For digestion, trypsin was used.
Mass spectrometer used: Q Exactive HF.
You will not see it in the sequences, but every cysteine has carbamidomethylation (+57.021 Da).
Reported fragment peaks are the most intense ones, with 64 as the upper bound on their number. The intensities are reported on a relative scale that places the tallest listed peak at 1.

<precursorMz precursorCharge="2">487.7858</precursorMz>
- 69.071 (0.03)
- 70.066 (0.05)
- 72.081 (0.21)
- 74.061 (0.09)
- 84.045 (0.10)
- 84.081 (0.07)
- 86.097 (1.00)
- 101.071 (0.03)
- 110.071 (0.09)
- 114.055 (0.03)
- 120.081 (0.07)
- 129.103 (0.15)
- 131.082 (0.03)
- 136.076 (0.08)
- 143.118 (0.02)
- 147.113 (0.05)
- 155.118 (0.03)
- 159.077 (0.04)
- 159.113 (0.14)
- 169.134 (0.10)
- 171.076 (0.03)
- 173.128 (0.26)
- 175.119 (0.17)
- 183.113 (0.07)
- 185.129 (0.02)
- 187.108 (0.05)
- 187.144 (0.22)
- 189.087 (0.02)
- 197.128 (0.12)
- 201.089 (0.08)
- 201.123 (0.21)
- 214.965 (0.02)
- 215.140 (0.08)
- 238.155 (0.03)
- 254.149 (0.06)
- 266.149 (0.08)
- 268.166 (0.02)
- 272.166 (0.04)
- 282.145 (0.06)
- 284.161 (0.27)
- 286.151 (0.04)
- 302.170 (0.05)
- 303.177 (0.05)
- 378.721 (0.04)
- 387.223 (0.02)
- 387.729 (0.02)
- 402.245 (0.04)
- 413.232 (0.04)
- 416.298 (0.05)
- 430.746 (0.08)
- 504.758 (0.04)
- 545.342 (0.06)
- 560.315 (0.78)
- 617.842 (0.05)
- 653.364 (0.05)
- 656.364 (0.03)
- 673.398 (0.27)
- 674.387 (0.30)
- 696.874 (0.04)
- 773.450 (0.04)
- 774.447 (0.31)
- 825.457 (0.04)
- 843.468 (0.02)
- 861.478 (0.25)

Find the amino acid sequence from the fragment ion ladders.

The 2+ precursor ion, m/z 487.7858, has neutral mass 973.557 Da.

Stepping through the y ions from the C-terminus, beginning from water plus a proton (19.018):
y1 175.119: +156.101 = R
y2 303.177: +128.058 = Q
y3 402.245: +99.068 = V
y5 560.315: +158.070 = a gap (could be A + S, or G + T, in either order)
y6 673.398: +113.083 = L/I
y7 774.447: +101.049 = T
y8 861.478: +87.031 = S
MH+ - last y ion: 113.09 = L/I

Beginning at a proton (1.007), read the b ions from the N-terminus:
b2 201.123: +200.116 = a gap (could be L/I + S, or T + V, in either order)
b3 302.170: +101.047 = T

These singly charged ions give only part of the sequence: LSTL{158.070}VQR. Each L may be isoleucine.

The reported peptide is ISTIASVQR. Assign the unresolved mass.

158.070: AS, 158.069 by calculation
Whole peptide: calculated 973.556 Da, measured 973.557.

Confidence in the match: very high
What each peak is:
ion	m/z
y1	175.12
y2	303.18
y3	402.25
y5	560.32
y6	673.40
y7	774.45
y7(2+)	387.73
y8	861.48
b2	201.12
b3	302.17
y2-NH3	286.15
y7-H2O(2+)	378.72
y8-H2O	843.47
b2-H2O	183.11
b3-H2O	284.16
a2	173.13
int(AS-CO)	131.08
int(AS)	159.08
int(SV-CO)	159.11
int(ST-H2O)	171.08
int(IA)	185.13
int(SV)	187.11
int(TI-CO)	187.14
int(ST)	189.09
int(TI-H2O)	197.13
int(TI)	215.14
Imm-V	72.08
Imm-T	74.06
Imm-Q-NH3	84.05
Imm-L/I	86.10
Imm-Q	101.07